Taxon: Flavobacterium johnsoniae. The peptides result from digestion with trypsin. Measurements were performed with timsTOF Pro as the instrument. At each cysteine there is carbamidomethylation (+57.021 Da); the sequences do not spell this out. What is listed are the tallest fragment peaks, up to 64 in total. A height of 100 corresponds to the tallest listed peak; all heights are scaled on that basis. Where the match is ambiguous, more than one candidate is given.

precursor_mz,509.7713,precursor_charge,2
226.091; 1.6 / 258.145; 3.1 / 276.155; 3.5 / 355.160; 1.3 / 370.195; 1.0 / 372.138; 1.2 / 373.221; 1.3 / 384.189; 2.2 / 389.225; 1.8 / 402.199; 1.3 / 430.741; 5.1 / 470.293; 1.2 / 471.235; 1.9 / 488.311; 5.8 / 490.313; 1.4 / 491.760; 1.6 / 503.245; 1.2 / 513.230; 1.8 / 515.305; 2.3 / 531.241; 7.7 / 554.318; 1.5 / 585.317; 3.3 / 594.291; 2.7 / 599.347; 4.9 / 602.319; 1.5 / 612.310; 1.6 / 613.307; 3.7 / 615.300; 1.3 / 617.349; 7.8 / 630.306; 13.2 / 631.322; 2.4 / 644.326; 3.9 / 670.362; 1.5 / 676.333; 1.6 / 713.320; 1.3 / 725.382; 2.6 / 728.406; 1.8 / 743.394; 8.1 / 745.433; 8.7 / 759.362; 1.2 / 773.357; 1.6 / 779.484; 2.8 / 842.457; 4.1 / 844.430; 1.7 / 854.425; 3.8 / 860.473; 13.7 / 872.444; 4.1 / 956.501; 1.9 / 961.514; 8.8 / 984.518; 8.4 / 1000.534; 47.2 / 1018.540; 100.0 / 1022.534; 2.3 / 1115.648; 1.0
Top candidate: GTDKEVLEK - 0.99
Formula: C43H75N11O17; Calculated mass: 1017.5342 Da; Mass error: -6.1 ppm; Explained intensity: 66%; Bond coverage: 8 of 8; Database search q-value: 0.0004; Protein's organism: Flavobacterium johnsoniae; Neutral mass: 1017.528 Da; Residues the ladder does not order: none
Identified fragments:
226.091; 1.6 <n/a> / 258.145; 3.1 <y2-H2O> / 276.155; 3.5 <y2> / 355.160; 1.3 <n/a> / 370.195; 1.0 <n/a> / 372.138; 1.2 <n/a> / 373.221; 1.3 <y6(2+)> / 384.189; 2.2 <b4-H2O> / 389.225; 1.8 <n/a> / 402.199; 1.3 <b4> / 430.741; 5.1 <y7(2+)> / 470.293; 1.2 <y4-H2O> / 471.235; 1.9 <n/a> / 488.311; 5.8 <y4> / 490.313; 1.4 <n/a> / 491.760; 1.6 <n/a> / 503.245; 1.2 <a5> / 513.230; 1.8 <b5-H2O> / 515.305; 2.3 <n/a> / 531.241; 7.7 <b5> / 554.318; 1.5 <n/a> / 585.317; 3.3 <n/a> / 594.291; 2.7 <n/a> / 599.347; 4.9 <y5-H2O> / 602.319; 1.5 <a6> / 612.310; 1.6 <n/a> / 613.307; 3.7 <n/a> / 615.300; 1.3 <n/a> / 617.349; 7.8 <y5> / 630.306; 13.2 <b6> / 631.322; 2.4 <n/a> / 644.326; 3.9 <n/a> / 670.362; 1.5 <n/a> / 676.333; 1.6 <n/a> / 713.320; 1.3 <n/a> / 725.382; 2.6 <b7-H2O> / 728.406; 1.8 <n/a> / 743.394; 8.1 <b7> / 745.433; 8.7 <y6> / 759.362; 1.2 <n/a> / 773.357; 1.6 <n/a> / 779.484; 2.8 <n/a> / 842.457; 4.1 <y7-H2O> / 844.430; 1.7 <n/a> / 854.425; 3.8 <b8-H2O> / 860.473; 13.7 <y7> / 872.444; 4.1 <b8> / 956.501; 1.9 <n/a> / 961.514; 8.8 <y8> / 984.518; 8.4 <n/a> / 1000.534; 47.2 <n/a> / 1018.540; 100.0 <parent> / 1022.534; 2.3 <n/a> / 1115.648; 1.0 <n/a>